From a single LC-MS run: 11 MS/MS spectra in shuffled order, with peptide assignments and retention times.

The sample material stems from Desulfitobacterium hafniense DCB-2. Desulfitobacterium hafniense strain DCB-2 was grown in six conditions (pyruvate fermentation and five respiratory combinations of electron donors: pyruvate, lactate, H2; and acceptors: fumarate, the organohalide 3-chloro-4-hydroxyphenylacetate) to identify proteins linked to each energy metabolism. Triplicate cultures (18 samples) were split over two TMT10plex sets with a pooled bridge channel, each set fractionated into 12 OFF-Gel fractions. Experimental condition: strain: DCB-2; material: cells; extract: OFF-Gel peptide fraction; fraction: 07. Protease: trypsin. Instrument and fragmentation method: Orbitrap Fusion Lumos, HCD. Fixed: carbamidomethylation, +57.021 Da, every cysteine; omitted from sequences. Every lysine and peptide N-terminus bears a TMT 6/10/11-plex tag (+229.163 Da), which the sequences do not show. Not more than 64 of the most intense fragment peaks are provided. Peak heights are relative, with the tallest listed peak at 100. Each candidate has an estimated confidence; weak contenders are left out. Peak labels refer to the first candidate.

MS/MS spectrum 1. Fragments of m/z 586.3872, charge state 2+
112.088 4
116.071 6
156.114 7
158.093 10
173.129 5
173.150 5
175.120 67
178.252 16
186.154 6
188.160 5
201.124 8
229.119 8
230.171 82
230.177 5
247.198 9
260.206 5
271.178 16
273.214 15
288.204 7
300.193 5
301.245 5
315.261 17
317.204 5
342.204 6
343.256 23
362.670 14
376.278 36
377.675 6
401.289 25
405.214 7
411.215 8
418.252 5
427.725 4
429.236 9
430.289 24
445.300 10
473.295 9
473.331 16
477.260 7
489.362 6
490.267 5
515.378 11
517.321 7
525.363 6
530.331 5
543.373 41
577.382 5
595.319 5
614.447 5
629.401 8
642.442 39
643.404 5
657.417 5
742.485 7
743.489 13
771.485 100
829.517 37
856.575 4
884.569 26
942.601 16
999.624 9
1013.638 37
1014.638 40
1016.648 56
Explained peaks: 175.120 y1 +R, 288.204 y2 +L, 401.289 y3 +I, 530.331 y4 +E, 629.401 y5 +V, 742.485 y6 +I, 829.517 y7 +S, 343.256 b1 +L, 430.289 b2 +S, 543.373 b3 +I, 642.442 b4 +V, 771.485 b5 +E, 884.569 b6 +I, 158.093 y1-17, 271.178 y2-17, 525.363 b3-18, 315.261 a1, 515.378 a3, 614.447 a4, 743.489 a5, 856.575 a6, 577.382 p-18^2+, 173.129 internal SI-28, 201.124 internal SI, 229.119 internal VE, 300.193 internal SIV, 342.204 internal IVE, 429.236 internal SIVE, 112.088 imm R-17, 230.171 intact tag
Ranking:
  LSIVEILR (confidence 99%)
Recorded at 111.0 min

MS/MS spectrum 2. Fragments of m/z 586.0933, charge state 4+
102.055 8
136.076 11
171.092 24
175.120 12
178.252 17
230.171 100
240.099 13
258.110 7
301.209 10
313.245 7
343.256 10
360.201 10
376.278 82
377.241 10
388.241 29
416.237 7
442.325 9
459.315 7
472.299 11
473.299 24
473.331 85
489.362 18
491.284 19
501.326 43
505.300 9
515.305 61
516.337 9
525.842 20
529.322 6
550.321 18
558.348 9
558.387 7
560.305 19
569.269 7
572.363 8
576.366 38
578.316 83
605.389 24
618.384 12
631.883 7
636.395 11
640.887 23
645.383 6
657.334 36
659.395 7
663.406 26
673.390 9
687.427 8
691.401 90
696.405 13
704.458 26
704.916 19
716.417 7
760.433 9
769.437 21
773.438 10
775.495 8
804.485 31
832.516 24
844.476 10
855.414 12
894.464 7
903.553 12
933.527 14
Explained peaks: 376.278 y1 +K, 473.331 y2 +P, 636.395 y3 +Y, 525.842 y5^2+ +GK, 576.366 y6^2+ +T, 640.887 y7^2+ +E, 704.916 y8^2+ +Q, 769.437 y9^2+ +E, 377.241 b1 +F, 491.284 b2 +N, 578.316 b3 +S, 691.401 b4 +L, 804.485 b5 +I, 933.527 b6 +E, 618.384 y3-18, 631.883 y7-18^2+, 696.405 y8-17^2+, 760.433 y9-18^2+, 560.305 b3-18, 673.390 b4-18, 844.476 b11-18^2+, 550.321 a3, 663.406 a4, 240.099 internal EQ-18, 258.110 internal EQ, 516.337 internal TGK, 645.383 internal ETGK, 102.055 imm E, 136.076 imm Y, 230.171 intact tag
Ranking:
  FNSLIEQETGKYPK (confidence 99%)
Recorded at 91.1 min

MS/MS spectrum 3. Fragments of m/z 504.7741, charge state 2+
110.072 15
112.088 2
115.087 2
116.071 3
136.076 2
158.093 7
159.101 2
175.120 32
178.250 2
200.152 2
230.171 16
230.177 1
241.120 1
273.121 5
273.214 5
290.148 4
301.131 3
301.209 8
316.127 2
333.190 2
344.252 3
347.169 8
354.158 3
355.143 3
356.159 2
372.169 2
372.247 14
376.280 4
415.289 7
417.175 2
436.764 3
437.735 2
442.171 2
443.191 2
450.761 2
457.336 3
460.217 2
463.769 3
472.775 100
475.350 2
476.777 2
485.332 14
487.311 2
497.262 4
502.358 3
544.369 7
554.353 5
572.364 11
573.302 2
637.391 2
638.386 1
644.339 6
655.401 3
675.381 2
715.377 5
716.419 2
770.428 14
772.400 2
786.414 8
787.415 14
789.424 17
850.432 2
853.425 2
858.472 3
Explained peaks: 175.120 y1 +R, 290.148 y2 +D, 301.209 b1 +A, 372.247 b2 +A, 485.332 b3 +L, 572.364 b4 +S, 158.093 y1-17, 273.121 y2-17, 460.217 y4-64, 573.302 y5-64, 644.339 y6-64, 554.353 b4-18, 655.401 b5-64, 770.428 b6-64, 273.214 a1, 344.252 a2, 457.336 a3, 544.369 a4, 472.775 p-64^2+, 112.088 imm R-17, 230.171 intact tag
Ranking:
  AALSM[Oxidation]DR (confidence 99%)
Recorded at 49.6 min

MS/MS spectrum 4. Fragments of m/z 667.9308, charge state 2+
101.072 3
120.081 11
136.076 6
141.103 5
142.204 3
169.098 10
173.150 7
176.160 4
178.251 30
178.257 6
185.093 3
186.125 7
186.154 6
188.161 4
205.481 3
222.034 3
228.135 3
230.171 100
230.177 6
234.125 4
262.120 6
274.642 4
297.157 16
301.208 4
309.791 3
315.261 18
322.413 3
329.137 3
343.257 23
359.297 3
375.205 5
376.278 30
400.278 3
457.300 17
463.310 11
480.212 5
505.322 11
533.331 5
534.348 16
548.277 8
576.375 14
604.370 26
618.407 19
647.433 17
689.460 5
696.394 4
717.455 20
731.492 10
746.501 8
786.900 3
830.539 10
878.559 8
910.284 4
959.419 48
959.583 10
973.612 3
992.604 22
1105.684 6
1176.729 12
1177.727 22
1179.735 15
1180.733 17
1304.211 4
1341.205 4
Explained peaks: 376.278 y1 +K, 505.322 y2 +E, 618.407 y3 +L, 731.492 y4 +L, 878.559 y5 +F, 992.604 y6 +N, 343.257 b1 +I, 457.300 b2 +N, 604.370 b3 +F, 717.455 b4 +L, 830.539 b5 +L, 959.583 b6 +E, 315.261 a1, 576.375 a3, 689.460 a4, 375.205 internal NFL, 120.081 imm F, 230.171 intact tag
Ranking:
  INFLLEK (confidence 99%)
Recorded at 107.3 min

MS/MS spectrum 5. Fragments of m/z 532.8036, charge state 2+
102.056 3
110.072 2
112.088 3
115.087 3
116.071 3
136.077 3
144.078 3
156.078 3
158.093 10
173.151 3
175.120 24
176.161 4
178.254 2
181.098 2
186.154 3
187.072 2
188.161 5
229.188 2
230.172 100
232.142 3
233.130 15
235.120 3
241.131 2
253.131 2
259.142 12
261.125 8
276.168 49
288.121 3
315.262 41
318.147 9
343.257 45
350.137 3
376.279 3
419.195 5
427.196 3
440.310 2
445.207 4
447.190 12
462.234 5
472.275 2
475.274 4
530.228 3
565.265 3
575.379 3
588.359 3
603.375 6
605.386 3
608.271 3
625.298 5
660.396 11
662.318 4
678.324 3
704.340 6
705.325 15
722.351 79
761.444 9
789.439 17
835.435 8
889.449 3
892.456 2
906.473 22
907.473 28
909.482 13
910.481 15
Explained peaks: 175.120 y1 +R, 276.168 y2 +T, 462.234 y4 +GE, 625.298 y5 +Y, 722.351 y6 +P, 343.257 b1 +I, 440.310 b2 +P, 603.375 b3 +Y, 660.396 b4 +G, 789.439 b5 +E, 158.093 y1-17, 259.142 y2-17, 445.207 y4-17, 608.271 y5-17, 704.340 y6-18, 705.325 y6-17, 315.262 a1, 575.379 a3, 761.444 a5, 187.072 internal GE, 233.130 internal PY-28, 261.125 internal PY, 288.121 internal GET, 318.147 internal PYG, 350.137 internal YGE, 447.190 internal PYGE, 102.056 imm E, 112.088 imm R-17, 136.077 imm Y, 230.172 intact tag
Ranking:
  IPYGETR (confidence 99%)
Recorded at 64.9 min

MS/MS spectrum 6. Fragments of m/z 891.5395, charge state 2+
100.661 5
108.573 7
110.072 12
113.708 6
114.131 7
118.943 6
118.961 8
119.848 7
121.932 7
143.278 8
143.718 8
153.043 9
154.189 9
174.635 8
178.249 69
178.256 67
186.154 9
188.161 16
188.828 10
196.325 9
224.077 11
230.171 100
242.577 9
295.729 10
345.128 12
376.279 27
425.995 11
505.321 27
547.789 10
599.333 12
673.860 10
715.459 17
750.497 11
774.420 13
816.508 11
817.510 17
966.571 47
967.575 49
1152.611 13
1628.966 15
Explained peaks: 376.279 y1 +K, 505.321 y2 +E, 715.459 y4 +PI, 816.508 y5 +T, 750.497 b2 +KY, 966.571 b4 +TD, 230.171 intact tag, 967.575 b4 iso1
Ranking:
  KYTDTPIEK (confidence 98%)
Recorded at 67.9 min

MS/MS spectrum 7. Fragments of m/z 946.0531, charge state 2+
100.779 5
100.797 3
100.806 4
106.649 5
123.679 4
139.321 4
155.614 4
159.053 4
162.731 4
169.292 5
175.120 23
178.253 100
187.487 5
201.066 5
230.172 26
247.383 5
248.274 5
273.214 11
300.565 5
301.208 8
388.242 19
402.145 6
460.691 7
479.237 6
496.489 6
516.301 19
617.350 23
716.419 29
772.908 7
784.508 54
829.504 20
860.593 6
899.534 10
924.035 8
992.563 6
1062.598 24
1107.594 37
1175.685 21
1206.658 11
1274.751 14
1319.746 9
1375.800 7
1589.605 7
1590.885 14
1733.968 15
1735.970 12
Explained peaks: 175.120 y1 +R, 784.508 y7, 899.534 y8 +D, 1062.598 y9 +Y, 1175.685 y10 +L, 1274.751 y11 +V, 1375.800 y12 +T, 1590.885 y14 +SQ, 301.208 b1 +A, 388.242 b2 +S, 516.301 b3 +Q, 617.350 b4 +T, 716.419 b5 +V, 829.504 b6 +L, 992.563 b7 +Y, 1107.594 b8 +D, 1206.658 b9 +V, 1319.746 b10 +L, 273.214 a1, 230.172 intact tag
Ranking:
  ASQTVLYDVLNALVR (confidence 99%)
Recorded at 128.3 min

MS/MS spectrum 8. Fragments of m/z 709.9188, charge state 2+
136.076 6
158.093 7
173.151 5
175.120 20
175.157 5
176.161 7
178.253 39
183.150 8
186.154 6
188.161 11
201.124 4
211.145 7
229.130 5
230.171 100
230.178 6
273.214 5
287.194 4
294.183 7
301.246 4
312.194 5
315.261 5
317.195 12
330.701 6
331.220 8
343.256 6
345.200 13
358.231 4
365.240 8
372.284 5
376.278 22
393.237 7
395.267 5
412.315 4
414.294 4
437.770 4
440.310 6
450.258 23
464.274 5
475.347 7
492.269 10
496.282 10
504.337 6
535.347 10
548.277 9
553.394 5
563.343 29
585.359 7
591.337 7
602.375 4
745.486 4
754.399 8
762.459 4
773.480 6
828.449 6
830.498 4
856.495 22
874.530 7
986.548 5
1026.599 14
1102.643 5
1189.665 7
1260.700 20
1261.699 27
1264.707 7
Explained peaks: 175.120 y1 +R, 317.195 y3 +AA, 856.495 y8, 1026.599 y10 +GL, 393.237 b1 +Y, 450.258 b2 +G, 563.343 b3 +L, 773.480 b5 +PL, 874.530 b6 +T, 1102.643 b8 +VE, 158.093 y1-17, 229.130 y2-17, 365.240 a1, 535.347 a3, 745.486 a5, 294.183 internal PLT-18, 312.194 internal PLT, 136.076 imm Y, 230.171 intact tag
Ranking:
  YGLPLTVEAAR (confidence 99%)
Recorded at 91.3 min

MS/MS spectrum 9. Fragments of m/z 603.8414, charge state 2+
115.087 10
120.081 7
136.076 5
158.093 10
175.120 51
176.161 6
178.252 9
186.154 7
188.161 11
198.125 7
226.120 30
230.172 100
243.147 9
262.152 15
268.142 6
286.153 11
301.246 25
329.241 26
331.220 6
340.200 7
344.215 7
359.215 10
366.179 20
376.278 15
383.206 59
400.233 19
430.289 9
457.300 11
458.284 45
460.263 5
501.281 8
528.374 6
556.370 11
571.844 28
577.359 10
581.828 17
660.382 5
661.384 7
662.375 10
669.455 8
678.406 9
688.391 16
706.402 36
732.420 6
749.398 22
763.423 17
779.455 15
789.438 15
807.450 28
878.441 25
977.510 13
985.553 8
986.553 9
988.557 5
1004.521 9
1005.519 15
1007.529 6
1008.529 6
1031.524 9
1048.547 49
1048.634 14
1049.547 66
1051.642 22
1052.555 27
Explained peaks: 175.120 y1 +R, 400.233 y3 +PQ, 501.281 y4 +T, 749.398 y6 +FT, 878.441 y7 +E, 329.241 b1 +V, 458.284 b2 +E, 706.402 b4 +FT, 807.450 b5 +T, 158.093 y1-17, 286.153 y2-17, 383.206 y3-17, 688.391 b4-18, 789.438 b5-18, 301.246 a1, 430.289 a2, 577.359 a3, 678.406 a4, 779.455 a5, 120.081 imm F, 230.172 intact tag
Ranking:
  VEFTTPQR (confidence 98%)
Recorded at 68.7 min

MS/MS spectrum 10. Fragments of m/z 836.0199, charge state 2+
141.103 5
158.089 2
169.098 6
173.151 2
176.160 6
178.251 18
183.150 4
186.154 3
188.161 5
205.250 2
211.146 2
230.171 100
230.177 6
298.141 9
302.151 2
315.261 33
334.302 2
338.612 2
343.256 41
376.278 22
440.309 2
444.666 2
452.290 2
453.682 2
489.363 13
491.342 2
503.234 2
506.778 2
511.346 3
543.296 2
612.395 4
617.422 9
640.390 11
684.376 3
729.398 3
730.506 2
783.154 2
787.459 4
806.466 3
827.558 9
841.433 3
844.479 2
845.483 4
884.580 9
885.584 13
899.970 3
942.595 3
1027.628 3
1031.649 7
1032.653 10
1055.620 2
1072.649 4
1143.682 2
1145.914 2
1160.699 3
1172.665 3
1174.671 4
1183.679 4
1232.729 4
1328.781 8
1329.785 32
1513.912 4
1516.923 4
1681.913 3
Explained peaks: 376.278 y1 +K, 489.363 y2 +L, 617.422 y3 +Q, 730.506 y4 +L, 827.558 y5 +P, 884.580 y6 +G, 1031.649 y7 +F, 1160.699 y8 +E, 1328.781 y10 +PA, 343.256 b1 +L, 440.309 b2 +P, 511.346 b3 +A, 640.390 b4 +E, 787.459 b5 +F, 844.479 b6 +G, 315.261 a1, 612.395 a4, 298.141 internal PAE, 302.151 internal FGP, 452.290 internal PLQL, 230.171 intact tag
Ranking:
  LPAEFGPLQLK (confidence 99%)
Recorded at 111.1 min

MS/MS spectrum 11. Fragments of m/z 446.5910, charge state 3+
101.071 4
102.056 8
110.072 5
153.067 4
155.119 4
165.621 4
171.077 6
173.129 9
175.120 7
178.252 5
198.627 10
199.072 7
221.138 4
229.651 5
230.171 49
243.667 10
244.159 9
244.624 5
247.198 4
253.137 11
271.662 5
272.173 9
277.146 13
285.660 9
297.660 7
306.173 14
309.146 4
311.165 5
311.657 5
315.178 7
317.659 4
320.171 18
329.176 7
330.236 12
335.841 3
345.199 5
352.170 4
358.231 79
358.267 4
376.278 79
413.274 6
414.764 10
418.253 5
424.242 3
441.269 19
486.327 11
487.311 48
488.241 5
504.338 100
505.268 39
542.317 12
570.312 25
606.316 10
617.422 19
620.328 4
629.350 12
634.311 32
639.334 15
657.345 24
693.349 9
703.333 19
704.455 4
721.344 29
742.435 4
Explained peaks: 376.278 y1 +K, 504.338 y2 +Q, 617.422 y3 +I, 704.455 y4 +S, 358.231 b1 +Q, 505.268 b2 +M[Oxidation], 634.311 b3 +E, 721.344 b4 +S, 358.267 y1-18, 486.327 y2-18, 487.311 y2-17, 244.159 y2-17^2+, 441.269 b2-64, 488.241 b2-17, 570.312 b3-64, 657.345 b4-64, 703.333 b4-18, 330.236 a1, 606.316 a3, 693.349 a4, 101.071 imm Q, 102.056 imm E, 230.171 intact tag
Ranking:
  QM[Oxidation]ESIQK (confidence 99%)
Recorded at 55.7 min